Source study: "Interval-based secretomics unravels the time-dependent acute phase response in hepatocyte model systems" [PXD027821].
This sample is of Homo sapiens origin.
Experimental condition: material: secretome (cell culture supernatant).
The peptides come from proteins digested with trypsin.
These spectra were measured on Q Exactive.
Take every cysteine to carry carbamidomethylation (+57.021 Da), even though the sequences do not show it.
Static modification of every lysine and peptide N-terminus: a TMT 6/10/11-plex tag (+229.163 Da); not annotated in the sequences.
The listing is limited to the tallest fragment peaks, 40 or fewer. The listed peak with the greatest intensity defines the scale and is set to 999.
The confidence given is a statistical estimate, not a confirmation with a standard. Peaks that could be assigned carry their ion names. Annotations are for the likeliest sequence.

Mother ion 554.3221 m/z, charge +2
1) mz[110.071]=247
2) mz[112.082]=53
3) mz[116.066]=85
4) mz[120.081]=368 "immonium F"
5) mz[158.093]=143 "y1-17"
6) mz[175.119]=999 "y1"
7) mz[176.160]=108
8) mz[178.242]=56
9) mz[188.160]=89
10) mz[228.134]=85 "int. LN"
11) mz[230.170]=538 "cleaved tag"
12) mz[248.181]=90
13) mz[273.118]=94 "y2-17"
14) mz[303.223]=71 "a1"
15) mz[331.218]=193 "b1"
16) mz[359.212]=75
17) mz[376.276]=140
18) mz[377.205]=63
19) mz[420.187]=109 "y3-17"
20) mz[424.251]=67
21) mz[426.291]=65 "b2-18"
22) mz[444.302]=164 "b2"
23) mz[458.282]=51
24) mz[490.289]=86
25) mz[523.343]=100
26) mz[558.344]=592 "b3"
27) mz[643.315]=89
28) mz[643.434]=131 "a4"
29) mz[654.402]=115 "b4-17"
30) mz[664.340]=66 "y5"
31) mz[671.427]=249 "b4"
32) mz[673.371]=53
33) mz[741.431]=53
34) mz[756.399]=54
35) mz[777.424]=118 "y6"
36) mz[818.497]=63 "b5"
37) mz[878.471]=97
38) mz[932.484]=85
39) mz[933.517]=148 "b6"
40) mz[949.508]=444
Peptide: TLNIFDR 0.99
PTMs: only the fixed ones | Elemental formula: C47[13C]4H83N12[15N]O14 | Mass error: +0.9 ppm | Bonds covered: 6 of 6 | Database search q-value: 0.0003 | Source protein: Arginine-hydroxylase NDUFAF5, mitochondrial (NDUFAF5, Q5TEU4) | Protein positions: 43-49